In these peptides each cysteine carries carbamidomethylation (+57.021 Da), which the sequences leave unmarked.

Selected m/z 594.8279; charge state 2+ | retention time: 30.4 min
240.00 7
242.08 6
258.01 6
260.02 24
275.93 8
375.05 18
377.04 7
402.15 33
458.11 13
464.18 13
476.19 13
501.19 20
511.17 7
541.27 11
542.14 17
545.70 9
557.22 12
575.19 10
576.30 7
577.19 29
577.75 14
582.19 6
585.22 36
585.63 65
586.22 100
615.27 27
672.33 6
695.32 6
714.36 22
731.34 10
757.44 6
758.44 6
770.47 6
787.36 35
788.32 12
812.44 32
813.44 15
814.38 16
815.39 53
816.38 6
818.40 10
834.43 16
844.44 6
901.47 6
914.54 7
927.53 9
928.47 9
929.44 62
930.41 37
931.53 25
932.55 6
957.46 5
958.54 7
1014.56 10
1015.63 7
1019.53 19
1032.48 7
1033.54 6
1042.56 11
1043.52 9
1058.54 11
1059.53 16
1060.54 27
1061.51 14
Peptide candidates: {"KEINTLDDLK": "confident"}
Mods: none
Molecular formula: C51H89N13O19
Bonds covered: 6 of 9
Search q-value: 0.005
Order not fixed by the main ion series: N4-D7
Matched peaks:
ion	m/z
precursor-H2O^2	585.63
b8	929.44
b8 iso1	930.41
y9	1060.54
y2	260.02
y3	375.05
b7	814.38
y9 iso1	1061.51
b9	1042.56
y7	818.40
b9 iso1	1043.52
b2-H2O	240.00
y8-NH3	914.54
a8	901.47
b2	258.01
y2-H2O	242.08

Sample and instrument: In terms of species, the sample is from Rhizobium cf. leguminosarum. Experimental condition: material: whole cell lysate; treatment: sulfoquinovose. Enzyme: trypsin. The instrument in this experiment was LTQ Orbitrap Elite; ions were fragmented by CID. Fragment tolerance: 0.5 m/z.